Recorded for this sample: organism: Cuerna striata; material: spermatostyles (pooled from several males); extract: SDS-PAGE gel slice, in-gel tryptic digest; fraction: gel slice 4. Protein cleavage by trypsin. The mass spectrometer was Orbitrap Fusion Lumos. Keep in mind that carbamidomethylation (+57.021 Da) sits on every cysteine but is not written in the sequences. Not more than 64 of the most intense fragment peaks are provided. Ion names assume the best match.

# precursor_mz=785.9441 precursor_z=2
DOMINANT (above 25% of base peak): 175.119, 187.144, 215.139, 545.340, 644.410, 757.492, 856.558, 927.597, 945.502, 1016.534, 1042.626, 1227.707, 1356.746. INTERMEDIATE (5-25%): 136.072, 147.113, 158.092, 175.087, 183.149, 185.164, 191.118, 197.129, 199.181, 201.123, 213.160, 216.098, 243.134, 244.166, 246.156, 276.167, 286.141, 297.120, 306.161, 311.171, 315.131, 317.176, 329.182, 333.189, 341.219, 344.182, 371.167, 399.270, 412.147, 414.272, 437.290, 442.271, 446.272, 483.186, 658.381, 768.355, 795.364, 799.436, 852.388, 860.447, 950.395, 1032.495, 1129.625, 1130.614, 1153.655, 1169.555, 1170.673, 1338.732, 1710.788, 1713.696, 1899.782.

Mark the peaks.
158.092 y(1)-NH3; 175.119 y(1); 185.164 internal VI-CO; 187.144 a(2); 197.129 b(2)-H2O; 213.160 internal VI; 215.139 b(2); 243.134 internal LE; 276.167 y(2); 286.141 internal DAV; 297.120 internal EGQ-H2O; 315.131 internal EGQ; 333.189 y(3); 344.182 b(3); 446.272 y(4); 545.340 y(5); 644.410 y(6); 757.492 y(7); 856.558 y(8); 927.597 y(9); 1042.626 y(10); 1153.655 y(11)-NH3; 1170.673 y(11); 1227.707 y(12); 1338.732 y(13)-H2O; 1356.746 y(13)

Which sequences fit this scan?
#1 TLEGQDAVIVVLGTR [99%]
Further peaks fit a co-eluting peptide: ITNLLAPGILSSDTR, 2+, precursor 785.94. Ions: 329.182 b(3); 945.502 y(9); 1016.534 y(10); 1129.625 y(11)